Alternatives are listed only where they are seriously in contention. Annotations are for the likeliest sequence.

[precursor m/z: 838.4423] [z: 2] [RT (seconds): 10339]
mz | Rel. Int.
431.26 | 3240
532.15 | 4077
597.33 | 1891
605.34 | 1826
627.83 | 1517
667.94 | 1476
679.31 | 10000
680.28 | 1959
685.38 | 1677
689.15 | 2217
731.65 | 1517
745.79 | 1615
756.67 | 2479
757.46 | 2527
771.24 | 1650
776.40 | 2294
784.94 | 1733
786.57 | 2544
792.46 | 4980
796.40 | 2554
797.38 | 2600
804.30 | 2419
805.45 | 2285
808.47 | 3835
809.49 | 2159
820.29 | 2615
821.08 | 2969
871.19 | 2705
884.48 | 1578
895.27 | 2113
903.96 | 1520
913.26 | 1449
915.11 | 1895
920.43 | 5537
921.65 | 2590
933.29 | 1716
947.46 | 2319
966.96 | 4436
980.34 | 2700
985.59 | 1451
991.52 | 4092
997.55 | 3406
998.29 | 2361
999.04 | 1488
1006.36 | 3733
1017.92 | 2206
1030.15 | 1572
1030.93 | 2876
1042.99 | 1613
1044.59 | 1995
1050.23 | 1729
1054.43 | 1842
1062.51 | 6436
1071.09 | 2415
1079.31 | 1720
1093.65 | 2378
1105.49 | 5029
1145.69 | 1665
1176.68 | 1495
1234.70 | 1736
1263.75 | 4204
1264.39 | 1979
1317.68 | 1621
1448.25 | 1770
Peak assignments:
431.26 y4
532.15 y5 +T
679.31 y6 +F
792.46 y7 +I
920.43 y8 +Q
991.52 y9 +A
1105.49 y10 +N
1176.68 y11 +A
1263.75 y12 +S
689.15 y13 2+ +L
685.38 b7
884.48 b9 +AQ
997.55 b10 +I
680.28 y6 isotope
Proposed sequence: ADLLSANAQIFTAQGR (near certain)
Modifications: none; Formula: C72H118N22O24; Calculated monoisotopic mass: 1674.8689 Da; Precursor mass error: +0.7 ppm; Bond coverage: 10 of 15; Neutral mass: 1674.870 Da; Order taken from the database: A1-L3, A13-R16

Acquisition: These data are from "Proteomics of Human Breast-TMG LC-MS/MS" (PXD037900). The study characterises the proteome of decellularized normal human breast tissue extracellular matrix and the tissue matrix gel hydrogel derived from it, to check that the hydrogel preserves native matrix proteins, especially collagens. Breast tissue from two mastectomy patients was decellularized, freeze-dried and analysed by LC-MS/MS. These runs cover the decellularized matrix samples. Triton X-100 decellularization, freeze-drying; urea/ProteaseMAX solubilization, DTT/chloroacetamide, trypsin/LysC digestion, C18 SPE cleanup; nanoLC (PepMap C18) on LTQ-Orbitrap Elite, data-dependent MS/MS. Digest: trypsin. Fragmentation was done with CID. Fragments were measured at unit resolution, so match them within 0.5 m/z.